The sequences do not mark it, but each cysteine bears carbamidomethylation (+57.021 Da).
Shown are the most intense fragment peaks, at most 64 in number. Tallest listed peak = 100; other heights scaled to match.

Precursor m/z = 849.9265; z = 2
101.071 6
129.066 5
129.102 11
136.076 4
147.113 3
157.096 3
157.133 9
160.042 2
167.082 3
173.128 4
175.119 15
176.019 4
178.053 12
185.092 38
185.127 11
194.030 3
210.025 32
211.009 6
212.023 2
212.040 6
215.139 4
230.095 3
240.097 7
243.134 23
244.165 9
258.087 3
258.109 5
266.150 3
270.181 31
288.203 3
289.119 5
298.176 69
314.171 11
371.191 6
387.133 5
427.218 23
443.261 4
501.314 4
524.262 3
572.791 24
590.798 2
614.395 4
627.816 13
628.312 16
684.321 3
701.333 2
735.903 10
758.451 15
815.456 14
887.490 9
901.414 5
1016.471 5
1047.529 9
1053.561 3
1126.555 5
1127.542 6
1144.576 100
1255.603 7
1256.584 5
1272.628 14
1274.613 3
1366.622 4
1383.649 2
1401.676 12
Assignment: (ac)-AALEQPCEGSLTRPK (confidence 99%)
Mods: acetylation on the N-terminus
Molecular formula: C71H119N21O25S
Share of listed intensity explained: 75%
Protein: Complexin-2 (CPLX2, Q6PUV4)
Residues: 84-98
Order not shown by the fragments: A1-A2, G9-S10, T12-R13
Peak labels: 101.071 -> imm. Q, 129.102 -> y(1)-H2O, 147.113 -> y(1), 157.096 -> a(2), 157.133 -> int AL-CO, 167.082 -> b(2)-H2O, 185.092 -> b(2), 185.127 -> int AL, 215.139 -> int LT, 240.097 -> int EQ-H2O, 243.134 -> int LE, 244.165 -> y(2), 258.109 -> int EQ, 270.181 -> a(3), 298.176 -> b(3), 314.171 -> int ALE, 371.191 -> int LEQ, 387.133 -> int PCE, 427.218 -> b(4), 501.314 -> y(4), 524.262 -> y(9)(2+), 572.791 -> y(10)(2+), 614.395 -> y(5), 627.816 -> y(11)-H2O(2+), 628.312 -> y(11)-NH3(2+), 758.451 -> y(7), 887.490 -> y(8), 1047.529 -> y(9), 1126.555 -> y(10)-H2O, 1127.542 -> y(10)-NH3, 1144.576 -> y(10), 1255.603 -> y(11)-NH3, 1272.628 -> y(11), 1401.676 -> y(12)

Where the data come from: organism=Homo sapiens. Experimental condition: run type: fraction series; material: post-mortem brain tissue; clinical group: dementia; fraction: ERLIC fraction 06. Protease used: trypsin. Fragmentation: HCD.